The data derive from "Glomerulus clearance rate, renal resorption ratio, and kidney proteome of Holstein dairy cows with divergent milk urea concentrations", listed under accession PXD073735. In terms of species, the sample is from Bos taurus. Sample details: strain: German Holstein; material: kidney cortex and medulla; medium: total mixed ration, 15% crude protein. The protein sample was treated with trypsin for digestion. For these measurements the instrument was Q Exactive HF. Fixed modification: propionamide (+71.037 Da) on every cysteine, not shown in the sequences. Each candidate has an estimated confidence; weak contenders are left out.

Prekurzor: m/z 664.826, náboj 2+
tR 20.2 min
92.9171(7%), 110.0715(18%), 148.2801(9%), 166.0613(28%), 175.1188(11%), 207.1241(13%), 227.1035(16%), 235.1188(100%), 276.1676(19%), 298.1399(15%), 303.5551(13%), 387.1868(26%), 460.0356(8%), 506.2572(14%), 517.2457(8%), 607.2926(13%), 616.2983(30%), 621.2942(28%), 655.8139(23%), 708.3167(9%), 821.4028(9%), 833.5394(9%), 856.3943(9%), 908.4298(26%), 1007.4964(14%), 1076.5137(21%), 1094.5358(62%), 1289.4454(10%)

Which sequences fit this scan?
PHSVSLSDTETR - very strong, 99%

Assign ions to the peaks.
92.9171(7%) n/a, 110.0715(18%) H immonium, 148.2801(9%) n/a, 166.0613(28%) n/a, 175.1188(11%) y1, 207.1241(13%) a2, 227.1035(16%) n/a, 235.1188(100%) b2, 276.1676(19%) y2, 298.1399(15%) n/a, 303.5551(13%) n/a, 387.1868(26%) n/a, 460.0356(8%) n/a, 506.2572(14%) y4, 517.2457(8%) n/a, 607.2926(13%) y11-H2O²⁺, 616.2983(30%) y11²⁺, 621.2942(28%) y5, 655.8139(23%) p-H2O²⁺, 708.3167(9%) y6, 821.4028(9%) y7, 833.5394(9%) n/a, 856.3943(9%) n/a, 908.4298(26%) y8, 1007.4964(14%) y9, 1076.5137(21%) y10-H2O, 1094.5358(62%) y10, 1289.4454(10%) n/a